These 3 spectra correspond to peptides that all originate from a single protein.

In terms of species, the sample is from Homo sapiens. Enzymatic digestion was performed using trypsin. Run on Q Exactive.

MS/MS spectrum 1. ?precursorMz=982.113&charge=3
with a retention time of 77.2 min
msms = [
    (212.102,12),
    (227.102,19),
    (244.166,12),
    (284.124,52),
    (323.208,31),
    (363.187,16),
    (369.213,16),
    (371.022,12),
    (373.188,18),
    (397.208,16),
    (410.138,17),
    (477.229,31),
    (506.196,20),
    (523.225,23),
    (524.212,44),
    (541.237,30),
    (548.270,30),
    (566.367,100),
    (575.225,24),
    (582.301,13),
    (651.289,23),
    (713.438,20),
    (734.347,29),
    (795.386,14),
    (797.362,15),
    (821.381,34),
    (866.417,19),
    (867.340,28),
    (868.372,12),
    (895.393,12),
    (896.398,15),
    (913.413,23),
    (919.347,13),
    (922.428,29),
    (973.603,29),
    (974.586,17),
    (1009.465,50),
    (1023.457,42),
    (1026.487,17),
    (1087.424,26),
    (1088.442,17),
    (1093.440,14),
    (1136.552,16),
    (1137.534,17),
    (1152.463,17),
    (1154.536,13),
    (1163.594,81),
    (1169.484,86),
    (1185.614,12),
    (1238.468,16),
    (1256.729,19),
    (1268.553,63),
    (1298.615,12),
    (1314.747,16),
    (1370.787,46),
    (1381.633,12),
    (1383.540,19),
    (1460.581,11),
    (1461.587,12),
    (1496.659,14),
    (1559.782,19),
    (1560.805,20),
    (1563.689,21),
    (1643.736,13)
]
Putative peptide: GPGGNSAPFQLQM[Oxidation]FDIVC[Carbamidomethyl]STSWANTDK (0.99)
Fragment assignments: 363.187 = y3; 477.229 = y4; 548.270 = y5; 734.347 = y6; 821.381 = y7; 922.428 = y8; 1009.465 = y9; 1169.484 = y10; 1268.553 = y11; 1381.633 = y12; 1496.659 = y13; 1643.736 = y14; 212.102 = b3; 541.237 = b7; 913.413 = b10; 1026.487 = b11; 1563.689 = b15; 1152.463 = y10-NH3; 523.225 = b7-H2O; 524.212 = b7-NH3; 895.393 = b10-H2O; 896.398 = b10-NH3; 1136.552 = b12-H2O; 1137.534 = b12-NH3; 373.188 = internal PFQ; 410.138 = internal M[Oxidation]FD

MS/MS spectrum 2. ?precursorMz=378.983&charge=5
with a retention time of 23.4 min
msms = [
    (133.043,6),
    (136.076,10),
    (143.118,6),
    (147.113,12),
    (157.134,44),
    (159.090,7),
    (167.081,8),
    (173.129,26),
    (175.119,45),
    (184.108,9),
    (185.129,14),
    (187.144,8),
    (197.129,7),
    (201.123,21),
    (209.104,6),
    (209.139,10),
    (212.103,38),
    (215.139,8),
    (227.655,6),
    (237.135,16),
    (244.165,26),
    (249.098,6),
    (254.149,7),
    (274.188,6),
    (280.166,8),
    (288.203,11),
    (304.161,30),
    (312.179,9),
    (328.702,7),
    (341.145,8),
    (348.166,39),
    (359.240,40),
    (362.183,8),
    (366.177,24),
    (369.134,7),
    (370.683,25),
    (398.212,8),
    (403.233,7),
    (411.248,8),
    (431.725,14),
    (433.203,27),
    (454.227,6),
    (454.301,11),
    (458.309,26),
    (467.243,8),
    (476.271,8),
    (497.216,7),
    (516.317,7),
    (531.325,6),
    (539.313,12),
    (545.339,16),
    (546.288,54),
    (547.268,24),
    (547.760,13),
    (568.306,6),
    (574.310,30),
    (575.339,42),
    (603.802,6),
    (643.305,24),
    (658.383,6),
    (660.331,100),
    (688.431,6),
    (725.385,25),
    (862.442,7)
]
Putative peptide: HVEMTSLC[Carbamidomethyl]AHWQVHR (0.99)
Fragment assignments: 175.119 = y1; 312.179 = y2; 411.248 = y3; 725.385 = y5; 862.442 = y6; 431.725 = y6^2; 467.243 = y7^2; 603.802 = y9^2; 237.135 = b2; 366.177 = b3; 497.216 = b4; 348.166 = b3-H2O; 209.139 = a2; 369.134 = internal C[Carbamidomethyl]AH; 133.043 = imm. C(cam); 159.090 = imm. W

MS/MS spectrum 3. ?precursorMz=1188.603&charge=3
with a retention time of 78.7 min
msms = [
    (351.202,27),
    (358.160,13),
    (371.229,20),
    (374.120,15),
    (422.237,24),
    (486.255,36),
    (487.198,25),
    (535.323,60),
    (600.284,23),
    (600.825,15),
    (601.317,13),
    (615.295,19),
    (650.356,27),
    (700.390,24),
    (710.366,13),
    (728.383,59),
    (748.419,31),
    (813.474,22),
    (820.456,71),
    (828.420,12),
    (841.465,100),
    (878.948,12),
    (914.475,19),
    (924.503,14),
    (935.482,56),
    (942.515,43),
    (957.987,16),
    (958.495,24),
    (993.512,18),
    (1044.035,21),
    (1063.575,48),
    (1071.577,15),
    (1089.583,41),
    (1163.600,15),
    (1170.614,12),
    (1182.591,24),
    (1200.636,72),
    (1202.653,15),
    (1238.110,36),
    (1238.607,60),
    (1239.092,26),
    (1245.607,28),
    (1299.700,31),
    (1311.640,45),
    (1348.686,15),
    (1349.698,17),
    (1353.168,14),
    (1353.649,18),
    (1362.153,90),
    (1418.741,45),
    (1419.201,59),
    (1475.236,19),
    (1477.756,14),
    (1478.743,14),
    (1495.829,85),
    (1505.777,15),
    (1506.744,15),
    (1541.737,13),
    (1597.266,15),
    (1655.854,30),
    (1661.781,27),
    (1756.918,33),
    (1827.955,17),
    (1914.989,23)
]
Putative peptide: KIEDELITFVC[Carbamidomethyl]ETASATC[Carbamidomethyl]PVVHKDGIDLAGFK (0.99)
Fragment assignments: 351.202 = y3; 422.237 = y4; 535.323 = y5; 650.356 = y6; 820.456 = y8; 935.482 = y9; 1063.575 = y10; 1200.636 = y11; 600.825 = y11^2; 1299.700 = y12; 1495.829 = y14; 748.419 = y14^2; 1655.854 = y15; 828.420 = y15^2; 1756.918 = y16; 878.948 = y16^2; 1827.955 = y17; 914.475 = y17^2; 1914.989 = y18; 957.987 = y18^2; 993.512 = y19^2; 1044.035 = y20^2; 1238.110 = y23^2; 1311.640 = y24^2; 1362.153 = y25^2; 1475.236 = y27^2; 1597.266 = y29^2; 1661.781 = y30^2; 371.229 = b3; 486.255 = b4; 615.295 = b5; 728.383 = b6; 841.465 = b7; 942.515 = b8; 1089.583 = b9; 1348.686 = b11; 1182.591 = b21^2; 1353.168 = y25-H2O^2; 1353.649 = y25-NH3^2; 710.366 = b6-H2O; 924.503 = b8-H2O; 1071.577 = b9-H2O; 1506.744 = b27-NH3^2; 700.390 = a6; 813.474 = a7; 358.160 = internal IED; 374.120 = internal EDE; 958.495 = y18^2 M+1; 1238.607 = y23^2 M+1; 1349.698 = b11 M+1

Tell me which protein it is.
Collagen alpha-1(XIV) chain (COL14A1, Q05707).